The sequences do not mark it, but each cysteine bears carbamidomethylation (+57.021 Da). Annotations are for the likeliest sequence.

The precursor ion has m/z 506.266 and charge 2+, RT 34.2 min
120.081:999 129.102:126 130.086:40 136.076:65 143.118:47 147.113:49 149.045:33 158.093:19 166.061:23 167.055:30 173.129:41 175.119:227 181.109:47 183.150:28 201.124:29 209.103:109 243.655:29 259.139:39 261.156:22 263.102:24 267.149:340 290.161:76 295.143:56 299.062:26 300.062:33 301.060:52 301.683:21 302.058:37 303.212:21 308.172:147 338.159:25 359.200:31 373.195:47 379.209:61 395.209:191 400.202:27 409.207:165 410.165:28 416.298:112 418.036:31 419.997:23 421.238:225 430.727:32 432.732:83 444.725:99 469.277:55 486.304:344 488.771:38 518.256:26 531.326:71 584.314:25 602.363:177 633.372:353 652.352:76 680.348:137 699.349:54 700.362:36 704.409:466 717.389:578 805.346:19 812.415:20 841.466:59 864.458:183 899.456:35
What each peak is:
y(1) +R: 175.119
y(2) +K: 303.212
y(3) +I: 416.298
y(4) +D: 531.326
y(5) +A: 602.363
y(5)²⁺: 301.683
y(6) +D: 717.389
y(6)²⁺: 359.200
y(7) +F: 864.458
y(7)²⁺: 432.732
b(2) +FF: 295.143
y(1)-NH3: 158.093
y(6)-NH3: 700.362
a(2): 267.149
internal-FD: 263.102
imm F: 120.081
Putative peptide: FFDADIKR
Match confidence: 0.99
Mods: none | Elemental formula: C47H70N12O13 | Calculated monoisotopic mass: 1010.5185 Da | Matched intensity: 44% | Bonds covered: 7 of 7 | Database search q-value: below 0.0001 | From protein: Serpin peptidase inhibitor, clade A (alpha-1 antiproteinase, antitrypsin), member 10b (serpina10b, A0A8C4EM21) | Protein's organism: Dicentrarchus labrax | Observed mass: 1010.517 Da | Stretches of unproven order: none

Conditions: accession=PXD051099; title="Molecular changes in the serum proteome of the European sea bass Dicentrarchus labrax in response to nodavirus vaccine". The sample is from Dicentrarchus labrax. Recorded for this sample: material: blood serum. Cleaved with trypsin. Spectra were acquired on Orbitrap Exploris 480.